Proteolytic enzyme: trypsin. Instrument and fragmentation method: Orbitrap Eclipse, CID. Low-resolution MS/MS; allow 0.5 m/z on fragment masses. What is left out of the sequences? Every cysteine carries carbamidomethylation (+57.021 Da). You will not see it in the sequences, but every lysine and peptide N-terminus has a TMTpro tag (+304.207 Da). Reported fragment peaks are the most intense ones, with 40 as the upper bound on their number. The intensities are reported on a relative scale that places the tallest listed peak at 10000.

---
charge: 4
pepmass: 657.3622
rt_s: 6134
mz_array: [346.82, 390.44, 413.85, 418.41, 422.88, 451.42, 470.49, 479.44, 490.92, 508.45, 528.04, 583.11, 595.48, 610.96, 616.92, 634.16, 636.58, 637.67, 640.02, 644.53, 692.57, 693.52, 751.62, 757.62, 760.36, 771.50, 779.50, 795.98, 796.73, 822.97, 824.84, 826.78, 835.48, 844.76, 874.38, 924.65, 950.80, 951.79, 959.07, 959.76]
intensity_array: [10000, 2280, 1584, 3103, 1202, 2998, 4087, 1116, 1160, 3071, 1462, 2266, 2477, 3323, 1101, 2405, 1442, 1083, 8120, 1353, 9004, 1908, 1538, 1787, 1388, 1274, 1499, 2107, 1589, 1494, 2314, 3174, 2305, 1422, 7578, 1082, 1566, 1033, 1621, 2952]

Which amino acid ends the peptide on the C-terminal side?
K = lysine.

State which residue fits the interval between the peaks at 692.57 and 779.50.
Between the peaks lies a gap of 86.93, matching serine (S), for which the residue mass is 87.03.

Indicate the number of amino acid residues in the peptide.
19 amino acid residues.

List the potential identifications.
- IPEISIQDM[+15.9949]TAQVTSPSGK - high

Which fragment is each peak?
* 346.82 = y4^2
* 390.44 = a1 or y5^2
* 418.41 = b1
* 451.42 = y1
* 508.45 = y2
* 595.48 = y3
* 644.53 = b3
* 692.57 = y4
* 693.52 = y4 iso1
* 751.62 = b11-H2O^2
* 757.62 = b4
* 771.50 = y12^2
* 779.50 = y5
* 824.84 = b12^2
* 835.48 = y13^2
* 874.38 = b13^2
* 924.65 = b14^2
* 959.07 = b15-H2O^2

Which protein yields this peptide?
Filamin-A (FLNA, P21333), residues 2166 to 2184.